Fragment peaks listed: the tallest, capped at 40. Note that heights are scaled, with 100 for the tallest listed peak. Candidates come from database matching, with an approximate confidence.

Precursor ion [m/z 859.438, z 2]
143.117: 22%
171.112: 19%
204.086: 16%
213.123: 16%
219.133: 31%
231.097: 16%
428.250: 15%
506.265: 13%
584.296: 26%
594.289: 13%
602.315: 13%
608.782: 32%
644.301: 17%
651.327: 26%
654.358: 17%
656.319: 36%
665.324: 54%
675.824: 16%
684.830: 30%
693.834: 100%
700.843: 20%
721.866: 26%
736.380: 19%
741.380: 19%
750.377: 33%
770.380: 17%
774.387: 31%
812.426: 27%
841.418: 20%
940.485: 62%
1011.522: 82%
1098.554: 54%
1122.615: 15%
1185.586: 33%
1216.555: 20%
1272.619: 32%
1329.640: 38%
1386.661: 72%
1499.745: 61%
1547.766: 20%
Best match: AVPRTESAQASSSGGLLS, 99%
Modified residues: none | Elemental formula: C70H120N22O28 | Explained intensity: 76% | Cleavages seen: 11 of 17 | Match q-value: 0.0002 | Protein match: Alpha-MPP (LOC112280315, A9SG19) | Residues: 32-49 | Residues the ladder does not order: A1-V2, P3-E6, S7-A8, L17-S18
Fragment assignments:
693.834: b15^2+
1011.522: b10
1386.661: b15
940.485: b9
1499.745: b16
1098.554: b11
665.324: b14^2+
1329.640: b14
656.319: b14-H2O^2+
750.377: b16^2+
1185.586: b12
1272.619: b13
219.133: y2
774.387: y16^2+
684.830: b15-H2O^2+
812.426: b8
584.296: b12-H2O^2+
143.117: a2
1547.766: y16
171.112: b2
654.358: b6
231.097: internal TE
428.250: y5-H2O
602.315: y7-H2O
506.265: b10^2+

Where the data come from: The origin of the sample is Physcomitrium patens. No protease step here; the peptides were measured undigested. Spectra were acquired by HCD fragmentation; the instrument was Q Exactive HF.